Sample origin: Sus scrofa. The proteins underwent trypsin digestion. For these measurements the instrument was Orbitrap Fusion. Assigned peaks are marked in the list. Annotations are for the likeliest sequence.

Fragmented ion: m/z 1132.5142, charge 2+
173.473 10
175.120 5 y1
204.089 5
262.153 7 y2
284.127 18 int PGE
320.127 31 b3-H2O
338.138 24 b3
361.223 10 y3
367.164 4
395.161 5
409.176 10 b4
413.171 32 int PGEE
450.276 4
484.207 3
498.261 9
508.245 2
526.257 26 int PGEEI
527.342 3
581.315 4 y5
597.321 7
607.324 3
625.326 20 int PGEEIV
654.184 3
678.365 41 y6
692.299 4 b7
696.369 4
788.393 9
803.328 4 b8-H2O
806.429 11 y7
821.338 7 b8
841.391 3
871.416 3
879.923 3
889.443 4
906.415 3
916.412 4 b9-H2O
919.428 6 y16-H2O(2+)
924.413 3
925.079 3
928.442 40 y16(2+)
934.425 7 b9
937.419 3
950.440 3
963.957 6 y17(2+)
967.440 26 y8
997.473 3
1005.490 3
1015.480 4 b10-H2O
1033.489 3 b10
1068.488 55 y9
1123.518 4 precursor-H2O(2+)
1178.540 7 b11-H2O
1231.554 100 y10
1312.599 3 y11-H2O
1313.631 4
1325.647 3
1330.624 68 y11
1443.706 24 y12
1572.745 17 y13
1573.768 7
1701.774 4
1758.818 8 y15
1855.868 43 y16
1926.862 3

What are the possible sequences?
SSYAPGEEIVYTC[Carboxymethyl]QPGYVSR
Assignment confidence: near certain

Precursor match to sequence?
Compared with the calculated m/z (1132.5124), the error amounts to +1.6 ppm.

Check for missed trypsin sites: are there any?
Count: 0.